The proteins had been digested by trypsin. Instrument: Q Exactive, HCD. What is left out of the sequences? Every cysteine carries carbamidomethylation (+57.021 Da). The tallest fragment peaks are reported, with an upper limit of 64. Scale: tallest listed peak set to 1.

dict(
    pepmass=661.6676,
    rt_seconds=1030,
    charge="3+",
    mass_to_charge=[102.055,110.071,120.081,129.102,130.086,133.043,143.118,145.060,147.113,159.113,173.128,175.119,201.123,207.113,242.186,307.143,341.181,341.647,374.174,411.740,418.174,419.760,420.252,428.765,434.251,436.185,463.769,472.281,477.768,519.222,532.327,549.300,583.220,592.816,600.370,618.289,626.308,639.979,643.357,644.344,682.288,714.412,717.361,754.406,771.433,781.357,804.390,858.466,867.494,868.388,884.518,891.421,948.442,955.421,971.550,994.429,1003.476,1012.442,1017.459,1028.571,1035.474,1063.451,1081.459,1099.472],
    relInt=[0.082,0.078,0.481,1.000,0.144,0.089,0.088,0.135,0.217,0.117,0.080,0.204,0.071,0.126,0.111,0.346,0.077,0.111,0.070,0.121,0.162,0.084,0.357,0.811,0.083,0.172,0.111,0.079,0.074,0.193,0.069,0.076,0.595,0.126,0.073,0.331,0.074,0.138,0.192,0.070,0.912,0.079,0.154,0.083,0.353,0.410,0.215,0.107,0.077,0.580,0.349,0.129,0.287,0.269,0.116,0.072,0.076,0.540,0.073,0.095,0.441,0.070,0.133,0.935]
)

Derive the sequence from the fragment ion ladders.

For precursor m/z 661.6676 and charge 3+: neutral mass 1981.981 Da.

Starting from water plus a proton (19.018), the y series reads from the C-terminus:
y1 147.113: +128.095 = K
y2 307.143: +160.030 = C(+57.02)
y3 436.185: +129.042 = E
y4 583.220: +147.035 = M(+15.99)
y5 682.288: +99.068 = V
y6 781.357: +99.069 = V
y7 868.388: +87.031 = S
y8 955.421: +87.033 = S
y9 1012.442: +57.021 = G
y10 1099.472: +87.030 = S
The gap from the last y ion to the whole peptide (MH+) is 883.52, which corresponds to residues not identified by this step

From the N-terminus, the b series, with one proton (1.007) as its origin:
b2 242.186: +241.179 = tentatively K + L/I, order unknown
b ion 600.370: +358.184 = residues not identified by this step
b ion 714.412: +114.042 = N
b ion 771.433: +57.021 = G
b ion 884.518: +113.085 = L/I
b ion 971.550: +87.032 = S
b ion 1028.571: +57.021 = G

These steps get as far as (241.179 Da)(358.184 Da)NGLSGSSVVM(+15.99)ECK, leaving the gaps open. Read L as L or I.

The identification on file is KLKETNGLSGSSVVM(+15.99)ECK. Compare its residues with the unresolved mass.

241.179 = KL (calculated 241.179)
358.184 = KET (calculated 358.185)
The peptide's calculated mass is 1981.981 Da.

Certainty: secure
Peak assignments:
m/z 147.113: y1
m/z 307.143: y2
m/z 436.185: y3
m/z 583.220: y4
m/z 682.288: y5
m/z 341.647: y5^2+
m/z 781.357: y6
m/z 868.388: y7
m/z 955.421: y8
m/z 1012.442: y9
m/z 1099.472: y10
m/z 242.186: b2
m/z 600.370: b5
m/z 714.412: b6
m/z 771.433: b7
m/z 884.518: b8
m/z 971.550: b9
m/z 1028.571: b10
m/z 129.102: y1-H2O
m/z 130.086: y1-NH3
m/z 418.174: y3-H2O
m/z 519.222: y4-CH4SO
m/z 618.289: y5-CH4SO
m/z 717.361: y6-CH4SO
m/z 804.390: y7-CH4SO
m/z 891.421: y8-CH4SO
m/z 948.442: y9-CH4SO
m/z 994.429: y9-H2O
m/z 1035.474: y10-CH4SO
m/z 1081.459: y10-H2O
m/z 754.406: b7-NH3
m/z 867.494: b8-NH3
m/z 434.251: b8-NH3^2+
m/z 477.768: b9-NH3^2+
m/z 549.300: b11-H2O^2+
m/z 592.816: b12-H2O^2+
m/z 145.060: int. SG
m/z 173.128: int. LS-CO
m/z 201.123: int. LS
m/z 102.055: Imm-E
m/z 133.043: Imm-C(cam)